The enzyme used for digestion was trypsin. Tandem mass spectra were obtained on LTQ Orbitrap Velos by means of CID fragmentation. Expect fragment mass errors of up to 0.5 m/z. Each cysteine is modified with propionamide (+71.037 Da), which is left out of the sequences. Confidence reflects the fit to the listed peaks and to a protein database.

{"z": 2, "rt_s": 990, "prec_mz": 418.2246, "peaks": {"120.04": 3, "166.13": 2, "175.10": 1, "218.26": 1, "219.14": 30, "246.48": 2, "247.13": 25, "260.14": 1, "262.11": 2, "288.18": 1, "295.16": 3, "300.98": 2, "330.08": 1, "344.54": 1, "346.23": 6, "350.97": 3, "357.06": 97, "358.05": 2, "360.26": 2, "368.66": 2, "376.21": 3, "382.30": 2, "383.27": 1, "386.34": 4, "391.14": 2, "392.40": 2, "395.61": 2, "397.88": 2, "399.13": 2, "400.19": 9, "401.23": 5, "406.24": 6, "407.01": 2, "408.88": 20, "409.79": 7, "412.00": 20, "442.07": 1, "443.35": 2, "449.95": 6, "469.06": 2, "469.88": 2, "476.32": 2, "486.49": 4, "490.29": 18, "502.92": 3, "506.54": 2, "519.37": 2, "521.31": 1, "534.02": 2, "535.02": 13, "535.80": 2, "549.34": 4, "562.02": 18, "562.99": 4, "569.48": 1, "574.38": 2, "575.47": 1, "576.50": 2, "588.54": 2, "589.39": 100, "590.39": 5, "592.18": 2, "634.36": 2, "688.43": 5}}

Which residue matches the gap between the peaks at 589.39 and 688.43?
The spacing of 99.04 matches valine (V), whose residue mass is 99.07.

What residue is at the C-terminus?
Arginine, i.e. R.

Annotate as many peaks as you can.
589.39 is y5, 219.14 is a2, 247.13 is b2, 490.29 is y4, 346.23 is b3, 590.39 is y5 M+1, 688.43 is y6, 376.21 is y3, 295.16 is y5++

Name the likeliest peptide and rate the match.
FVVNNSR (99%)

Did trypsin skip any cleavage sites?
It has none.

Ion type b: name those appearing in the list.
b2 and b3.